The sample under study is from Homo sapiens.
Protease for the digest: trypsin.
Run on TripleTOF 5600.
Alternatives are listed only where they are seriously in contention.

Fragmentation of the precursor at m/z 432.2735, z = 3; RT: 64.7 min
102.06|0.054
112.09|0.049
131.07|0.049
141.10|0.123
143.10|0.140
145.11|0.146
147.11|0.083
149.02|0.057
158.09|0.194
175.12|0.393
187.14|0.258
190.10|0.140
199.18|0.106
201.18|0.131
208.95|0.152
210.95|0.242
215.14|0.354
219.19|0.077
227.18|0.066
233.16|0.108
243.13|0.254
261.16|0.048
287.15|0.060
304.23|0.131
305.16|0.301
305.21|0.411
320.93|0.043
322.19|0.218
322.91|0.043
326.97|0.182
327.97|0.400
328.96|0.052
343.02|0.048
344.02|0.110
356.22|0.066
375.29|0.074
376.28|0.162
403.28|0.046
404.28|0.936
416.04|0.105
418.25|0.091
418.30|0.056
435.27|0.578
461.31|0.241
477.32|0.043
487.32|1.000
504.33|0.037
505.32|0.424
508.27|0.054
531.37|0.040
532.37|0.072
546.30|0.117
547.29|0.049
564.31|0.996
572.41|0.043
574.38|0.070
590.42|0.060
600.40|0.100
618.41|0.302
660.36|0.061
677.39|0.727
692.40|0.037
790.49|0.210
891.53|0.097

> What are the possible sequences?
(itraq8)-VTILELFR (confident, 99%)

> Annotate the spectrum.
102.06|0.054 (imm E)
112.09|0.049 (imm R-NH3)
131.07|0.049 (?)
141.10|0.123 (?)
143.10|0.140 (?)
145.11|0.146 (?)
147.11|0.083 (?)
149.02|0.057 (?)
158.09|0.194 (y1-NH3)
175.12|0.393 (y1)
187.14|0.258 (int. TI-CO)
190.10|0.140 (?)
199.18|0.106 (int. IL-CO)
201.18|0.131 (?)
208.95|0.152 (?)
210.95|0.242 (?)
215.14|0.354 (int. TI)
219.19|0.077 (?)
227.18|0.066 (int. IL)
233.16|0.108 (?)
243.13|0.254 (?)
261.16|0.048 (?)
287.15|0.060 (?)
304.23|0.131 (?)
305.16|0.301 (y2-NH3)
305.21|0.411 (whole tag)
320.93|0.043 (?)
322.19|0.218 (y2)
322.91|0.043 (?)
326.97|0.182 (?)
327.97|0.400 (?)
328.96|0.052 (?)
343.02|0.048 (?)
344.02|0.110 (?)
356.22|0.066 (int. ILE)
375.29|0.074 (?)
376.28|0.162 (a1)
403.28|0.046 (?)
404.28|0.936 (b1)
416.04|0.105 (?)
418.25|0.091 (y3-NH3)
418.30|0.056 (?)
435.27|0.578 (y3)
461.31|0.241 (?)
477.32|0.043 (?)
487.32|1.000 (b2-H2O)
504.33|0.037 (?)
505.32|0.424 (b2)
508.27|0.054 (?)
531.37|0.040 (?)
532.37|0.072 (?)
546.30|0.117 (y4-H2O)
547.29|0.049 (y4-NH3)
564.31|0.996 (y4)
572.41|0.043 (?)
574.38|0.070 (?)
590.42|0.060 (a3)
600.40|0.100 (b3-H2O)
618.41|0.302 (b3)
660.36|0.061 (y5-NH3)
677.39|0.727 (y5)
692.40|0.037 (?)
790.49|0.210 (y6)
891.53|0.097 (y7)

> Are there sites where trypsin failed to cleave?
None were missed.

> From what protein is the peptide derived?
Solute carrier family 2, facilitated glucose transporter member 1 (SLC2A1, P11166), residues 257 to 264.

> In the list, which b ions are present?
b1, b2 and b3.

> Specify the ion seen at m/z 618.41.
Ion b3 is the peak at m/z 618.41: the first 3 residues (VTI), charge 1+.